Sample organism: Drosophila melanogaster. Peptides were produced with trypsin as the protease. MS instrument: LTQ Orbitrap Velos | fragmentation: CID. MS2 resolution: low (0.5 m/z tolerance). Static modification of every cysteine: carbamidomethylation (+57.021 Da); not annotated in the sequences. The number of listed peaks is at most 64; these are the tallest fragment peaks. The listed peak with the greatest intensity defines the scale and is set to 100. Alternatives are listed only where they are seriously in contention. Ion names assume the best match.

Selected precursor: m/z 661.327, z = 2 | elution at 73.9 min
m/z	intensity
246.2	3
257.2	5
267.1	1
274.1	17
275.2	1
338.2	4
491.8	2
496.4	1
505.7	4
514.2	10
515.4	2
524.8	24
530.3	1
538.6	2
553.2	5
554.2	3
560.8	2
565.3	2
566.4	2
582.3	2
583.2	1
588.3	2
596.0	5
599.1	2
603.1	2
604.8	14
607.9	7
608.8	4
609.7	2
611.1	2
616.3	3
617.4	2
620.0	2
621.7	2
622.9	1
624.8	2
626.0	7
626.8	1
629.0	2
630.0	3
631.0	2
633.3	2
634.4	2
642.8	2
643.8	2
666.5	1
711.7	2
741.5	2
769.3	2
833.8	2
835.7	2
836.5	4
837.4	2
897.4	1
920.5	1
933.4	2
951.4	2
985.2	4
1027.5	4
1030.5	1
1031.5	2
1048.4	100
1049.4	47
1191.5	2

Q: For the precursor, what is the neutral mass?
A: Multiplying (m/z − 1.00728) by 2 gives a neutral mass of 1320.639 Da.

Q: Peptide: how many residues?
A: Its length is 11 residues.

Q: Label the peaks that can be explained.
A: 553.2 y4; 836.5 y7; 1048.4 y9; 524.8 y9²⁺; 604.8 y10²⁺; 274.1 b2; 1031.5 y9-NH3; 1191.5 y10-NH3; 246.2 a2; 837.4 y7+i; 1049.4 y9+i

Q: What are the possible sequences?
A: LCPDGLLYNEK
Confidence in the match: 0.99
Lower-ranked matches: none close

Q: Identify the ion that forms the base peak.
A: The peak at m/z 1048.4 belongs to y9, i.e. the last 9 residues (PDGLLYNEK), charge 1+.

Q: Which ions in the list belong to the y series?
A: y4, y7, y9 and y10.

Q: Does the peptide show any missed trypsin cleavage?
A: None present.

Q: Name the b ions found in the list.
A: b2.